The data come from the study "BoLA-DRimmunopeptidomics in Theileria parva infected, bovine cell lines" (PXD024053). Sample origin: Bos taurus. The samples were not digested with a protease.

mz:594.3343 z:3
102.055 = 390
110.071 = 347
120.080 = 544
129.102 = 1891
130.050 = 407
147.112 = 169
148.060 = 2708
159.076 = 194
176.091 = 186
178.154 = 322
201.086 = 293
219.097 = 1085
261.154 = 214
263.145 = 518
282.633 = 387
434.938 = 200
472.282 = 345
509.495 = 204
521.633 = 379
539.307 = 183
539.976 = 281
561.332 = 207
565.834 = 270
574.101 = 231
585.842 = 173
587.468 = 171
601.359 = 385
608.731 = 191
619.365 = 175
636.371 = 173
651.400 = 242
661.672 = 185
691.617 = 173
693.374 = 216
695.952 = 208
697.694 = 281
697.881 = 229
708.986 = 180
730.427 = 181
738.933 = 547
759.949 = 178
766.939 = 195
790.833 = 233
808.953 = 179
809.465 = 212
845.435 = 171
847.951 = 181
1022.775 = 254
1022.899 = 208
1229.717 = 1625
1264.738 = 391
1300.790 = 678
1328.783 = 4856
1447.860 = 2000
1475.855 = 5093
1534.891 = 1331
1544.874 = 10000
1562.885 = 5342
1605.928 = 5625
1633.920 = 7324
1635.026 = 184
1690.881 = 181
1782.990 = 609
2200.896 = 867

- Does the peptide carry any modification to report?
  No reportable modification.

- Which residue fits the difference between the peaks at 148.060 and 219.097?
  The gap is 71.037, which matches alanine (A), residue mass 71.037.

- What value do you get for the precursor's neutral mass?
  First m/z − 1.00728, then × 3: 1779.981 Da.

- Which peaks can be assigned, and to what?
  y1: 148.060
y2: 219.097
b2++: 129.102
b9++: 565.834
b10: 1229.717
b11: 1328.783
b12: 1475.855
b13: 1562.885
b14: 1633.920
y1-H2O: 130.050
y2-H2O: 201.086
b13-H2O: 1544.874
b14-NH3++: 808.953
a11: 1300.790
a12: 1447.860
a13: 1534.891
a14: 1605.928
int(SA): 159.076
imm(E): 102.055
imm(F): 120.080

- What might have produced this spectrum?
  KKFRQARSQVVFSAE, 0.99

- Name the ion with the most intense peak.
  The m/z 1544.874 peak is b13-H2O, meaning the first 13 residues (KKFRQARSQVVFS), charge 1+ after loss of water.

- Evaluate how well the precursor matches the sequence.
  Referenced to the computed m/z of 594.3321, the error is +3.7 ppm.